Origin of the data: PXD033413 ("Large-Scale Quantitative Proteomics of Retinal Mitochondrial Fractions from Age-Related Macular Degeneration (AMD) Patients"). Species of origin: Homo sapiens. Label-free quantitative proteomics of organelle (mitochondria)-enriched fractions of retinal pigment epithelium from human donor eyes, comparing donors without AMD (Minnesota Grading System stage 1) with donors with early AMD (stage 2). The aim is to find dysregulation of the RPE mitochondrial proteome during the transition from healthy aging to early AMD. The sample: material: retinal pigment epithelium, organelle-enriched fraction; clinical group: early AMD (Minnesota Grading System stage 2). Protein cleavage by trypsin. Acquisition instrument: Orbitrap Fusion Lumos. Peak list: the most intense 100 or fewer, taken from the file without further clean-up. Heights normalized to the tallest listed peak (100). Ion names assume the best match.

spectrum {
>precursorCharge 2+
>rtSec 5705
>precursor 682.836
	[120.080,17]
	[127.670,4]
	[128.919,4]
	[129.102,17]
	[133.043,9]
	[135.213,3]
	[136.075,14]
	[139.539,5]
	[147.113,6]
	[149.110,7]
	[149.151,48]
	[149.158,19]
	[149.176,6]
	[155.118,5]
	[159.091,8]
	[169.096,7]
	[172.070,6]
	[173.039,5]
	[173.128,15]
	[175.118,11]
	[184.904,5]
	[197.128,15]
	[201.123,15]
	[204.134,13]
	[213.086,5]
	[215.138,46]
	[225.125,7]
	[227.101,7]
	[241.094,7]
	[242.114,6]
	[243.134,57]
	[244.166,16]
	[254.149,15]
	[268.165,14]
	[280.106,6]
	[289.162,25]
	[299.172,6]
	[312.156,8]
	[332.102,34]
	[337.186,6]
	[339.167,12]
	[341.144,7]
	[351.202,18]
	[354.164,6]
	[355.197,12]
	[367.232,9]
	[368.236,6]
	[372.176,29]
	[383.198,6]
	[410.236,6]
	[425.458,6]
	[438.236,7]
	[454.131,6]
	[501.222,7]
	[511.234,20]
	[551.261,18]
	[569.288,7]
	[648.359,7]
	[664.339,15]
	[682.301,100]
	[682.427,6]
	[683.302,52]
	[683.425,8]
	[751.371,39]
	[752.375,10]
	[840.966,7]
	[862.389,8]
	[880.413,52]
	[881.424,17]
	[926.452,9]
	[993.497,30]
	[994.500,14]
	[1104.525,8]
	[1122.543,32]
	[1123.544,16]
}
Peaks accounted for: 243.134 is b2, 880.413 is y7, 215.138 is a2, 751.371 is y6, 1122.543 is y9, 993.497 is y8, 372.176 is b3, 289.162 is y2, 551.261 is y4, 120.080 is Imm-F, 881.424 is y7 isotope, 1123.544 is y9 isotope, 173.128 is int. SL-CO, 664.339 is y5, 201.123 is int. SL, 994.500 is y8 isotope, 175.118 is y1, 752.375 is y6 isotope, 1104.525 is y9-H2O, 501.222 is int. EEIE, 225.125 is b2-H2O, 354.164 is b3-H2O
Match: LEEIESLFDNR (very high, 99%)
Mods: none
Elemental formula: C59H93N15O22
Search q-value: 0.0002
Protein: Proton myo-inositol cotransporter (SLC2A13, Q96QE2)
Position in protein: 602-612
Observed mass: 1363.657 Da